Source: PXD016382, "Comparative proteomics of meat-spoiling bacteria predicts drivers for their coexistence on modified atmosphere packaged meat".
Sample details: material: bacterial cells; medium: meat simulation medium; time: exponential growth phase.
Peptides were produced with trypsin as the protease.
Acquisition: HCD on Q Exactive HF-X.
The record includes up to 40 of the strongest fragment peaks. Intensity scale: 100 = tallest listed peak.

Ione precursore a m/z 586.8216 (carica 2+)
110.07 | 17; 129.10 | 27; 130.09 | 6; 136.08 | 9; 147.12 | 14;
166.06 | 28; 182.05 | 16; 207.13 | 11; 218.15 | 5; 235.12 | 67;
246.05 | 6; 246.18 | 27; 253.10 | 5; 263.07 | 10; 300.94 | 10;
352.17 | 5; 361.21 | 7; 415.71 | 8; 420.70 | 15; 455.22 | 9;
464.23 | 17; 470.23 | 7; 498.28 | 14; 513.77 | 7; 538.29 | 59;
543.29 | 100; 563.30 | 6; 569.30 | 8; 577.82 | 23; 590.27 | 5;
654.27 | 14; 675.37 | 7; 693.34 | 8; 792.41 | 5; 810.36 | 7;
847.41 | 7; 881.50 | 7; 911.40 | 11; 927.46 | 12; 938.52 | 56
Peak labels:
110.07,Imm-H
129.10,y1-18
130.09,y1-17
147.12,y1
207.13,a2
235.12,b2
246.18,y2
253.10,internal HD
352.17,internal VHD
361.21,y3
455.22,b10-18(2+)
464.23,b10(2+)
498.28,y4
513.77,b11(2+)
538.29,y11(2+)
577.82,prec-18(2+)
675.37,b8
881.50,y9
927.46,b10
938.52,y10
Suggested sequence: PHGGGGIVHDVK
Estimated probability: 99%
Calculated mass: 1171.6098 Da; Mass error: +16.1 ppm; Share of listed intensity explained: 59%; Cleavages seen: 7 of 11; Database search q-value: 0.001; Precursor neutral mass: 1171.629 Da; Cleavage: one end was not made by the enzyme; Residues the ladder does not order: G4-V8